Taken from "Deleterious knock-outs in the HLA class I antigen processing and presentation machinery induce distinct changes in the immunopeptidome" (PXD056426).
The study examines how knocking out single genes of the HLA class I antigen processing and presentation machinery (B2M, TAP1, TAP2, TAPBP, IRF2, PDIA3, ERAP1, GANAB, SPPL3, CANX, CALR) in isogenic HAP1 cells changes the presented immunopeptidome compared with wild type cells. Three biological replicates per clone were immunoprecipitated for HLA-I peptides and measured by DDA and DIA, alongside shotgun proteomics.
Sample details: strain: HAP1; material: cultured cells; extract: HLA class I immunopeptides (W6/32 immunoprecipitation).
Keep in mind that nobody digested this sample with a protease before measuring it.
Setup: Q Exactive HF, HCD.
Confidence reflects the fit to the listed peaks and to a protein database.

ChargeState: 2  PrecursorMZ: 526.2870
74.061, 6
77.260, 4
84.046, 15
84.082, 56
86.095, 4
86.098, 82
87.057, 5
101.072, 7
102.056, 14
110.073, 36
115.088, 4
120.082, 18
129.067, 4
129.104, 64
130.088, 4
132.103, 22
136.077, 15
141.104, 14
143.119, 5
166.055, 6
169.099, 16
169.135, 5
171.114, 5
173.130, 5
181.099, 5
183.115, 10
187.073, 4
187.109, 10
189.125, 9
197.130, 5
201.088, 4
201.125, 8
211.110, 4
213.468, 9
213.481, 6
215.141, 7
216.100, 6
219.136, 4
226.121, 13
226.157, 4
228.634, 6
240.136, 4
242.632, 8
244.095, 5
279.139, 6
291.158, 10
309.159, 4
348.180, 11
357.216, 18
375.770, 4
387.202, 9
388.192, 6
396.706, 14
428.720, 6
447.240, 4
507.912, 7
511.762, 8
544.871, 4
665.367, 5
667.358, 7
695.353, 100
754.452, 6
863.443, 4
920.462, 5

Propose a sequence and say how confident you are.
RETPPNPAGL, 99%

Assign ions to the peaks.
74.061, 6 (imm. T)
77.260, 4 (?)
84.046, 15 (imm. E-H2O)
84.082, 56 (?)
86.095, 4 (?)
86.098, 82 (imm. L/I)
87.057, 5 (imm. N)
101.072, 7 (?)
102.056, 14 (imm. E)
110.073, 36 (?)
115.088, 4 (?)
120.082, 18 (?)
129.067, 4 (?)
129.104, 64 (?)
130.088, 4 (?)
132.103, 22 (y1+)
136.077, 15 (?)
141.104, 14 (?)
143.119, 5 (?)
166.055, 6 (?)
169.099, 16 (?)
169.135, 5 (?)
171.114, 5 (y2-H2O+)
173.130, 5 (?)
181.099, 5 (?)
183.115, 10 (?)
187.073, 4 (?)
187.109, 10 (?)
189.125, 9 (y2+)
197.130, 5 (?)
201.088, 4 (?)
201.125, 8 (?)
211.110, 4 (?)
213.468, 9 (?)
213.481, 6 (?)
215.141, 7 (?)
216.100, 6 (?)
219.136, 4 (?)
226.121, 13 (int PAG)
226.157, 4 (?)
228.634, 6 (?)
240.136, 4 (?)
242.632, 8 (?)
244.095, 5 (?)
279.139, 6 (?)
291.158, 10 (b5++)
309.159, 4 (int PPN)
348.180, 11 (b6++)
357.216, 18 (y4+)
375.770, 4 (?)
387.202, 9 (b3+)
388.192, 6 (b7-NH3++)
396.706, 14 (b7++)
428.720, 6 (?)
447.240, 4 (?)
507.912, 7 (?)
511.762, 8 (?)
544.871, 4 (?)
665.367, 5 (y7+)
667.358, 7 (a6+)
695.353, 100 (b6+)
754.452, 6 (?)
863.443, 4 (b8+)
920.462, 5 (b9+)